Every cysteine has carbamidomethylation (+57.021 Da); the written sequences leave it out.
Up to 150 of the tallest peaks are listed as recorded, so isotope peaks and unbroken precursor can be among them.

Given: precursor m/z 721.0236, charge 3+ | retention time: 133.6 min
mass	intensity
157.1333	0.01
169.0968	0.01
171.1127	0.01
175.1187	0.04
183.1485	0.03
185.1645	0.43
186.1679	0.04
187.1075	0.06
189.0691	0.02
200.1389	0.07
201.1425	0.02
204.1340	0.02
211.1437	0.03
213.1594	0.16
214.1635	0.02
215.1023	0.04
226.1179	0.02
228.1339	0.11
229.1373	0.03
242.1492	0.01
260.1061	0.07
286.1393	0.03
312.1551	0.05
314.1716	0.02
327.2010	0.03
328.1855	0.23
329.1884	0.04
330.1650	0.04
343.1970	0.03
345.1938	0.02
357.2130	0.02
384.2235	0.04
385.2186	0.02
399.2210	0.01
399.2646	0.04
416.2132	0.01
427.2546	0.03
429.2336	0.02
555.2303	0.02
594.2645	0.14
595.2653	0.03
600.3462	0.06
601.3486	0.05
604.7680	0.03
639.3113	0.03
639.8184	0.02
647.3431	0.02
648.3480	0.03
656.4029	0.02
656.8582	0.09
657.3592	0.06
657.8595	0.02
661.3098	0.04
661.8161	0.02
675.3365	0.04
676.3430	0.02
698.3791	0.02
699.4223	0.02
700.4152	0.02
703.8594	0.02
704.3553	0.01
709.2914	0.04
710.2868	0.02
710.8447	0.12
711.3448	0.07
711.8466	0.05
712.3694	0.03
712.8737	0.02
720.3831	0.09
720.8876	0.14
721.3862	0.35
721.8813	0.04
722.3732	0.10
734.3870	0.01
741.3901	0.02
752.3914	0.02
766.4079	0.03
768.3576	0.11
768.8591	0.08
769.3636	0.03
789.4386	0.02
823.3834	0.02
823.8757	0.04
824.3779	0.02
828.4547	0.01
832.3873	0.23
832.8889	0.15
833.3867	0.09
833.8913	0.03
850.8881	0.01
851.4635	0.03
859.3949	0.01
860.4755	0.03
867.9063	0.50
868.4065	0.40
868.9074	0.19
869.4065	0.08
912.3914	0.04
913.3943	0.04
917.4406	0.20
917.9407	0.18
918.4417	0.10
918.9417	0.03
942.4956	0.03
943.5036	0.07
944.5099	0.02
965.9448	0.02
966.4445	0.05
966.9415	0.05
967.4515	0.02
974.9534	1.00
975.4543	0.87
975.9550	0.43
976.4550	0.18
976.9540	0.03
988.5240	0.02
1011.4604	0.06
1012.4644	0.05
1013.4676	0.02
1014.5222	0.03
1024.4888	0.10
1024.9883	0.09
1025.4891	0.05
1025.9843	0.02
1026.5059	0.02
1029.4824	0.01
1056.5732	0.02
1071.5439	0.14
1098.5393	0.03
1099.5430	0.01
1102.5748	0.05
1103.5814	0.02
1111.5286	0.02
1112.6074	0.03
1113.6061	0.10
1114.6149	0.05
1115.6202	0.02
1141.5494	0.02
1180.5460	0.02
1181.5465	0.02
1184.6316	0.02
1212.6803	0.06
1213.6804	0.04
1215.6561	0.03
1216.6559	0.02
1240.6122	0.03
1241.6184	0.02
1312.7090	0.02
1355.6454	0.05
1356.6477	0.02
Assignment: LVDVAQDVIVREDDCGTTR (near certain, 99%)
Calculated mass: 2160.0481 Da | Precursor mass error: +0.4 ppm | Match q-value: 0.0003
Fragment annotation: 175.1187 is y1; 594.2645 is y5; 709.2914 is y6; 555.2303 is y9^2; 604.7680 is y10^2; 661.3098 is y11^2; 710.8447 is y12^2; 768.3576 is y13^2; 832.3873 is y14^2; 867.9063 is y15^2; 917.4406 is y16^2; 974.9534 is y17^2; 1024.4888 is y18^2; 213.1594 is b2; 328.1855 is b3; 427.2546 is b4; 823.3834 is y14-18^2; 823.8757 is y14-17^2; 859.3949 is y15-17^2; 965.9448 is y17-18^2; 966.4445 is y17-17^2; 185.1645 is a2; 171.1127 is internal VA; 187.1075 is internal VD-28; 215.1023 is internal VD; 286.1393 is internal DVA; 314.1716 is internal VDV; 385.2186 is internal VRE; 186.1679 is a2+i; 214.1635 is b2+i; 329.1884 is b3+i; 595.2653 is y5+i; 661.8161 is y11^2+i; 711.3448 is y12^2+i; 711.8466 is y12^2+2i; 768.8591 is y13^2+i; 769.3636 is y13^2+2i; 824.3779 is y14-17^2+i; 832.8889 is y14^2+i; 833.3867 is y14^2+2i; 833.8913 is y14^2+3i; 868.4065 is y15^2+i; 868.9074 is y15^2+2i; 869.4065 is y15^2+3i; 917.9407 is y16^2+i; 918.4417 is y16^2+2i; 918.9417 is y16^2+3i; 966.9415 is y17-17^2+i; 967.4515 is y17-17^2+2i; 975.4543 is y17^2+i; 975.9550 is y17^2+2i; 976.4550 is y17^2+3i; 1024.9883 is y18^2+i; 1025.4891 is y18^2+2i; 1025.9843 is y18^2+3i

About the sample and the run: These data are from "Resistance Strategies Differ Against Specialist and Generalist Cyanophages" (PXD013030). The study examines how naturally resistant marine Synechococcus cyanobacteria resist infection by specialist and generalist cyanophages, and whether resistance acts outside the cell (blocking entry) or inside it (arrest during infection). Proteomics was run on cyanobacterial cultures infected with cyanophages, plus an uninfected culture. Sample conditions: organism: Synechococcus; treatment: cyanophage infection. Enzymatic digestion was performed using trypsin. The mass spectrometer used was Q Exactive, with HCD as the fragmentation method.